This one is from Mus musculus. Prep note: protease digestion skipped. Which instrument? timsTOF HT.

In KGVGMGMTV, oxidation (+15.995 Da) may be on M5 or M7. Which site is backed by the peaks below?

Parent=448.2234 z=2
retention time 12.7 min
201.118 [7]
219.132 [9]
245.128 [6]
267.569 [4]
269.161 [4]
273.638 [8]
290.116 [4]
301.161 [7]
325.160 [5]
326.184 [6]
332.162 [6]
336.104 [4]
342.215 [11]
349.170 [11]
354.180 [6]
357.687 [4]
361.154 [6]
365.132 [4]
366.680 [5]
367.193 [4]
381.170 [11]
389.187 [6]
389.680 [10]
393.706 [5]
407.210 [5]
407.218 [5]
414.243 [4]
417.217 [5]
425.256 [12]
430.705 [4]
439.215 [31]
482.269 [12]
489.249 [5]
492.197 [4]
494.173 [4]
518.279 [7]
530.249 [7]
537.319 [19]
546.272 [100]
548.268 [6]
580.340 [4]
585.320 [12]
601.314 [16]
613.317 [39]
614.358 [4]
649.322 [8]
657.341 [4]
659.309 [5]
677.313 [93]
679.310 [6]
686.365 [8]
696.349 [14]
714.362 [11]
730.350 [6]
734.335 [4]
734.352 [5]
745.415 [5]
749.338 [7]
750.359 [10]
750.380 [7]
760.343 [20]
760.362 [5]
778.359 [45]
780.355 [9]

M5 fits b(5)^2+ at 245.128, b(6)^2+ at 273.638 and b(6) at 546.272; the alternative, M7, fails to. It sits on M5: KGVGM[Oxidation]GMTV.

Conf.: strong
Fragment matches:
b(6) 546.272
b(7) 677.313
b(8) 778.359
b(7)-CH4SO 613.317
precursor-H2O^2+ 439.215
b(8)-H2O 760.343
b(6)-CH4SO 482.269
b(8)-CH4SO 714.362
b(8)-NH3^2+ 381.170
b(4) 342.215
a(8) 750.359
b(8)^2+ 389.680
y(2) 219.132
b(6)^2+ 273.638
y(8)-H2O 749.338
y(3)-H2O 332.162
int GVGM[Oxidation] 361.154
y(4)-H2O 389.187
b(5)^2+ 245.128
b(7)-H2O 659.309
b(5) 489.249
int GMT 290.116
int M[Oxidation]GM 336.104